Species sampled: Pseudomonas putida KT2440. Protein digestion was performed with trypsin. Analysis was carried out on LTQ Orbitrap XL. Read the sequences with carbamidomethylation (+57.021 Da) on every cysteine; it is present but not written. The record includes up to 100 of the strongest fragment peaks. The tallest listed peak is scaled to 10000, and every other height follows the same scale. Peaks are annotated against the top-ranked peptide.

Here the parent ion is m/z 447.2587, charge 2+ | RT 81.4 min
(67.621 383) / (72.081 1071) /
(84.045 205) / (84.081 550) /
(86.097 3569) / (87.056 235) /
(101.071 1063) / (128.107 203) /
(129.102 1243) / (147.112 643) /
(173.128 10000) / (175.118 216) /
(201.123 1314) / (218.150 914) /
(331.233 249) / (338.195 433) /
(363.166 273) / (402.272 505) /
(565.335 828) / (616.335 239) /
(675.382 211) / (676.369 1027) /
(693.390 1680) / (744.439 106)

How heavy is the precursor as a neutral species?
The value is 892.503 Da, the product of (m/z − 1.00728) and 2.

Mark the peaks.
{"y1 +K": 147.112, "y2 +A": 218.150, "y3 +L": 331.233, "y4 +A": 402.272, "y5 +Y": 565.335, "y6 +Q": 693.390, "b2 +SI": 201.123, "b6": 676.369, "y1-H2O": 129.102, "a2": 173.128, "int(QYA)": 363.166, "immonium Q-NH3": 84.045, "immonium K-NH3": 84.081, "immonium L/I": 86.097, "immonium Q": 101.071}

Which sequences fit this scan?
SIQYALAK [0.99]

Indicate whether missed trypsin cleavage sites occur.
No, none.

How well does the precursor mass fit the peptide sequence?
Theoretical m/z = 447.2582, thus error = +1.2 ppm.

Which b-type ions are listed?
b2 and b6.

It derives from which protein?
5'-nucleotidase (PP_0094, Q88RN5), residues 24 to 31.